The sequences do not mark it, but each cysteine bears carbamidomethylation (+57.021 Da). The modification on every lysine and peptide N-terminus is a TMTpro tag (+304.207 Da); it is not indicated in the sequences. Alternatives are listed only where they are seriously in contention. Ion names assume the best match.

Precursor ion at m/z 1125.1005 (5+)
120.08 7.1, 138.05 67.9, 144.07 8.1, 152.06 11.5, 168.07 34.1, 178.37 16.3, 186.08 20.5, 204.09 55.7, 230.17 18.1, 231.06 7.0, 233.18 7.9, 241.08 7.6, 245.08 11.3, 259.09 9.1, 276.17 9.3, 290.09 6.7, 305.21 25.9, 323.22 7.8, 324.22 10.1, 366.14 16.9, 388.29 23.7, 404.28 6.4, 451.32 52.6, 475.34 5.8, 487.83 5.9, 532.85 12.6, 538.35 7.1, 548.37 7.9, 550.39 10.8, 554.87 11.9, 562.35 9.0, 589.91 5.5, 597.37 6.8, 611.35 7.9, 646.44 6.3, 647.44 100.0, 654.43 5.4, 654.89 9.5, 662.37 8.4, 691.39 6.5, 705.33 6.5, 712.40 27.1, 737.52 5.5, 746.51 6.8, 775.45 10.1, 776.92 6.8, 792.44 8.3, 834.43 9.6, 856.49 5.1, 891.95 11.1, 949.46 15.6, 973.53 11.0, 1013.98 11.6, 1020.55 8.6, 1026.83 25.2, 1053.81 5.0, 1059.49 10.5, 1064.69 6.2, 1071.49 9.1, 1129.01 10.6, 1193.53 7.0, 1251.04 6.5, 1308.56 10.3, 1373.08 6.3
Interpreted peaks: 120.08 immonium F, 231.06 internal DD, 241.08 internal EE-H2O, 245.08 internal DE, 259.09 internal EE, 305.21 cleaved tag, 324.22 y3^2, 404.28 b1, 451.32 y1, 475.34 b3^2, 532.85 b4^2, 550.39 y2, 562.35 internal EK, 589.91 y5^2, 597.37 b5^2, 647.44 y3, 654.43 y6^2, 654.89 b6^2, 691.39 internal EEK, 712.40 b7^2, 746.51 y4, 776.92 b8^2, 792.44 internal TEEK, 834.43 b9^2, 891.95 b10^2, 949.46 b11^2, 1013.98 b12^2, 1020.55 y12^2, 1064.69 b4, 1071.49 b13^2, 1129.01 b14^2, 1193.53 b15^2, 1251.04 b16^2, 1308.56 b17^2, 1373.08 b18^2
Call: VKLDEDDEDDDEDDEDDEDDDDDDFDEEETEEKVPVK
Est. probability: 0.99
Modified residues: only the fixed ones | Molecular formula: C207[13C]28H354N44[15N]8O105 | Precursor error: -0.0 ppm | Explained intensity: 52% | Backbone bonds with an ion: 24 of 36 | Protein: Nucleophosmin (Npm1, Q61937) | Measured neutral mass: 5620.466 Da | Order taken from the database: K2-L3, D19-F25, D26-E31

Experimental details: Taxon: Mus musculus. The sample: material: pancreas tissue; extract: phosphopeptide enrichment (Fe-NTA). Digestion of the proteins employed trypsin. Spectra were recorded on Orbitrap Fusion Lumos using HCD fragmentation.